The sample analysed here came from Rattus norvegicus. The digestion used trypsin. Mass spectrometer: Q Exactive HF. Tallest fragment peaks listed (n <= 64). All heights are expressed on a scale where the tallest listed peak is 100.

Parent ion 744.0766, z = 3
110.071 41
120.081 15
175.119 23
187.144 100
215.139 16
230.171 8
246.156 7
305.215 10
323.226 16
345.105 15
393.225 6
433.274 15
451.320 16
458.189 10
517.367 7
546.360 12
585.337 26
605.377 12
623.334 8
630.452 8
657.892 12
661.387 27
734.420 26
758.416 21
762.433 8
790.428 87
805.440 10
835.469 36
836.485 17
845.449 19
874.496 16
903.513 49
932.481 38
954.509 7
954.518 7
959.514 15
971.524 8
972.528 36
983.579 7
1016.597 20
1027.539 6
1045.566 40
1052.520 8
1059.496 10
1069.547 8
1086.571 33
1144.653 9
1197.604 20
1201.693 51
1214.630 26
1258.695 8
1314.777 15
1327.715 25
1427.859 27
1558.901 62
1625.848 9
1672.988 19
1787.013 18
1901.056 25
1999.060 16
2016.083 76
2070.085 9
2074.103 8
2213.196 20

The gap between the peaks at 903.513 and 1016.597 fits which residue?
gap=113.084; residue=leucine or isoleucine (L/I); residue mass=113.084

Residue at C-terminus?
Arginine [R].

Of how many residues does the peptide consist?
Peptide length = 16 residues.

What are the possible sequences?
{"(+304.21)-QIDEILQNHTEIVFAR": "very strong"}

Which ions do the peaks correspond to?
110.071 = imm(H), 120.081 = imm(F), 175.119 = y1, 246.156 = y2, 305.215 = intact tag, 393.225 = y3, 433.274 = b1, 546.360 = b2, 605.377 = y5, 661.387 = b3, 734.420 = y6, 762.433 = a4, 790.428 = b4, 835.469 = y7, 903.513 = b5, 954.518 = y8-H2O, 972.528 = y8, 1016.597 = b6, 1069.547 = y9-NH3, 1086.571 = y9, 1144.653 = b7, 1197.604 = y10-NH3, 1214.630 = y10, 1258.695 = b8, 1327.715 = y11, 1625.848 = b11

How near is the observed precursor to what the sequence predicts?
theoretical_mz=744.0766; error=+0.1 ppm.

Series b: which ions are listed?
b1, b2, b3, b4, b5, b6, b7, b8 and b11.

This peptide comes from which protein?
Sodium/potassium-transporting ATPase subunit alpha-3 (Atp1a3, P06687), residues 667 to 682.

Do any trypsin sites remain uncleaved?
No site was missed.